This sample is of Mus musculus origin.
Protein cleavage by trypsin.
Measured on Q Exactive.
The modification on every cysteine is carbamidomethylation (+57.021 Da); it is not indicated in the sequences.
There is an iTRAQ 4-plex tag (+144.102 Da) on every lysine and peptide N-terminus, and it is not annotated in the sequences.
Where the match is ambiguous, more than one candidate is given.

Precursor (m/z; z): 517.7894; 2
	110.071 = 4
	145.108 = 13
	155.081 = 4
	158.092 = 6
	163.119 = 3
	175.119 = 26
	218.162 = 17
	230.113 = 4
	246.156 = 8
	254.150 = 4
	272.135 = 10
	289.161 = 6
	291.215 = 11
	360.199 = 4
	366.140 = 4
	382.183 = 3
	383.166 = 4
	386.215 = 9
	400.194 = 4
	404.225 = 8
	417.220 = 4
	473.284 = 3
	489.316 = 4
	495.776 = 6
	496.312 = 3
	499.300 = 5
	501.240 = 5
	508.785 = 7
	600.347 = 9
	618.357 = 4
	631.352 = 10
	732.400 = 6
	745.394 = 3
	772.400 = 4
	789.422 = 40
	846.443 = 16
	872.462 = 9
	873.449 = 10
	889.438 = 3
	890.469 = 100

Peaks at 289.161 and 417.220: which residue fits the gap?
Observed difference: 128.059. Matching residue: glutamine (Q). Residue mass: 128.059.

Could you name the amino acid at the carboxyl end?
Arginine, R.

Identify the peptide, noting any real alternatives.
TGTLTQNR (prob. 0.99)

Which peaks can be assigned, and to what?
ion	m/z
y1 +R	175.119
y2 +N	289.161
y3 +Q	417.220
y5 +LT	631.352
y6 +T	732.400
y7 +G	789.422
b1 +T	246.156
b3 +GT	404.225
b5 +LT	618.357
y1-NH3	158.092
y2-NH3	272.135
y3-NH3	400.194
y4-NH3	501.240
y7-NH3	772.400
b3-H2O	386.215
b4-H2O	499.300
b5-H2O	600.347
a1	218.162
parent-H2O^2	508.785
internal TQ	230.113
intact tag	145.108

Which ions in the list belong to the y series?
y1, y2, y3, y5, y6 and y7.

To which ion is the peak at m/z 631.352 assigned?
Ion: y5. m/z: 631.352. Corresponds to the last 5 residues (LTQNR), charge 1+.